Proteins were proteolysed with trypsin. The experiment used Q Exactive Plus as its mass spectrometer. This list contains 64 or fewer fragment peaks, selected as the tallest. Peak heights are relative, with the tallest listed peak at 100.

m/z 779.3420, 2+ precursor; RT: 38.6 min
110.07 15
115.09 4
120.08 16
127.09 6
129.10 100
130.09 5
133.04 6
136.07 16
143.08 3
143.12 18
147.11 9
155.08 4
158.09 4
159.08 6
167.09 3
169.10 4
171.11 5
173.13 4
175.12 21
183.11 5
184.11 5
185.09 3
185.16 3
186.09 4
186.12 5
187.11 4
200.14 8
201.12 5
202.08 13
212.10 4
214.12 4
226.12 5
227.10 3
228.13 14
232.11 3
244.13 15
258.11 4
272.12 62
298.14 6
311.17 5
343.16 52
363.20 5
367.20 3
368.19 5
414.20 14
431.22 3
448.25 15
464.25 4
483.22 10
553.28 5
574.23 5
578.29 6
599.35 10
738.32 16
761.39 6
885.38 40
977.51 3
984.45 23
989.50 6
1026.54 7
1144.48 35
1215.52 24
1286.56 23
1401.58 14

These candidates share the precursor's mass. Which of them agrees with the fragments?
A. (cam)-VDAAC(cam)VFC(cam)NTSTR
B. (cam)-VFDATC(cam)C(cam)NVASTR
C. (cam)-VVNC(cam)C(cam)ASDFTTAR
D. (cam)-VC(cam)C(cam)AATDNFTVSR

Choice A, (cam)-VDAAC(cam)VFC(cam)NTSTR.

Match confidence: 85%
Fragment ions: y1 = 175.12; y3 = 363.20; y4 = 464.25; y5 = 578.29; y6 = 738.32; y7 = 885.38; y8 = 984.45; y9 = 1144.48; y10 = 1215.52; y11 = 1286.56; y12 = 1401.58; b2 = 272.12; b3 = 343.16; b4 = 414.20; b5 = 574.23; y1-NH3 = 158.09; a1 = 129.10; a2 = 244.13; internal AA-CO = 115.09; internal AA = 143.08; internal DAA = 258.11; imm F = 120.08; imm C(cam) = 133.04